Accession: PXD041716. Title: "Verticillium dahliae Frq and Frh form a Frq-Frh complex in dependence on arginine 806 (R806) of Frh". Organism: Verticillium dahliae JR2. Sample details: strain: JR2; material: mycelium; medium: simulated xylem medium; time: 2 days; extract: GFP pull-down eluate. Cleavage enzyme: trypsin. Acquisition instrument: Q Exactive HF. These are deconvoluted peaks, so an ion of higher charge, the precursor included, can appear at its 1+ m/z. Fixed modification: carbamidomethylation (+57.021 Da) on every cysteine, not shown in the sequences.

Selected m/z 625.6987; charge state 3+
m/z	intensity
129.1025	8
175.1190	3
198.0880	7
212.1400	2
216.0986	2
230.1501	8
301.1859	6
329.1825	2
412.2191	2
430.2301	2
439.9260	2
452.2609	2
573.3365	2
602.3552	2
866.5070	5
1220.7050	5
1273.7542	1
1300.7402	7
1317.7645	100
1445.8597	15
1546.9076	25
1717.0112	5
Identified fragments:
175.12	y1
573.34	y5
866.51	y8
1220.71	y11
1317.76	y12
1445.86	y13
1546.91	y14
1717.01	y16
216.10	b3
329.18	b4
430.23	b5
1300.74	y12-NH3
198.09	b3-H2O
412.22	b5-H2O
301.19	a4
212.14	TK-H2O internal
230.15	TK internal
452.26	PPTR internal
Match: ASGLTKPPTRPPVPSTIR
Estimated probability: 99%
Chemical formula: C83H143N25O24 | Precursor mass error: +0.3 ppm | Stretches of unproven order: A1-S2, P8-R10, P11-V13, P14-I17